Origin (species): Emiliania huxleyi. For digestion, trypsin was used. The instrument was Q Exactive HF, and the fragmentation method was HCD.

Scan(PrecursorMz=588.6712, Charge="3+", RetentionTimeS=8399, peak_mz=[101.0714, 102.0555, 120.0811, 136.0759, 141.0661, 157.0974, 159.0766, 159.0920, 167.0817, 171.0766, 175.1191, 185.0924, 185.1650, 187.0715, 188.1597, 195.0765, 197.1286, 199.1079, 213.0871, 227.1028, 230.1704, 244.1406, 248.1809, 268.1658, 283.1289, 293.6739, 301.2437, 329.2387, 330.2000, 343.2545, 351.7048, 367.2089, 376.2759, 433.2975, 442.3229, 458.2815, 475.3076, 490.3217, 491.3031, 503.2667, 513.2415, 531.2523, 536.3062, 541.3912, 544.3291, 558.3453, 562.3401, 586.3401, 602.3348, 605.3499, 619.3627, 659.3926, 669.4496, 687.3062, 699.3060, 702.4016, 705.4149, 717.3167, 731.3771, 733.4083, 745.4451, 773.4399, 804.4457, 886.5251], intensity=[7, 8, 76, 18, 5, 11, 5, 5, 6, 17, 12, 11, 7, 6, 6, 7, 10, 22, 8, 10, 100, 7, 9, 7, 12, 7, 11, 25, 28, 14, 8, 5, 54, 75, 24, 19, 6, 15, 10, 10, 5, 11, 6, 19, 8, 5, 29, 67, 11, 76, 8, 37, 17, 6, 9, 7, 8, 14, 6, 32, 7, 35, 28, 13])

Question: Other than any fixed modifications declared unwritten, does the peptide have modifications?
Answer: Yes. Present: a TMT 6/10/11-plex tag on the N-terminus and a TMT 6/10/11-plex tag on K12.

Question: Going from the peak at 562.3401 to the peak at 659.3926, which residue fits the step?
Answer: Taking the difference yields 97.0525, in agreement with proline (P), residue mass 97.0528.

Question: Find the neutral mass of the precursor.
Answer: 1762.992 Da; that is (m/z − 1.00728) times 3.

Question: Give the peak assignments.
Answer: 376.2759 (y1), 433.2975 (y2), 562.3401 (y3), 659.3926 (y4), 330.2000 (y4^2), 329.2387 (b1), 458.2815 (b2), 586.3401 (b3), 733.4083 (b4), 804.4457 (b5), 544.3291 (y3-H2O), 301.2437 (a1), 558.3453 (a3), 705.4149 (a4), 157.0974 (int(SP-CO)), 159.0766 (int(EG-CO)), 167.0817 (int(SP-H2O)), 185.0924 (int(SP)), 187.0715 (int(EG)), 199.1079 (int(PE-CO)), 227.1028 (int(PE)), 101.0714 (imm. Q), 102.0555 (imm. E), 120.0811 (imm. F), 230.1704 (tag ion)

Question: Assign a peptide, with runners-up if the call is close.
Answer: [TMT6plex]-VEQFAITSPEGK[TMT6plex] (99%)

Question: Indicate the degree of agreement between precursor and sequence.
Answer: The calculated m/z is 588.6696, so the error is +2.6 ppm.

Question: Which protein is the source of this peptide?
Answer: serine--tRNA ligase (EMIHUDRAFT_421500, R1CM81), residues 276 to 287 (other genes whose proteins hold it: 2).

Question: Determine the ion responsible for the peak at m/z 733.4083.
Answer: Ion: b4. m/z: 733.4083. Corresponds to the first 4 residues (VEQF), charge 1+.

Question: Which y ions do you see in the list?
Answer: y1, y2, y3 and y4.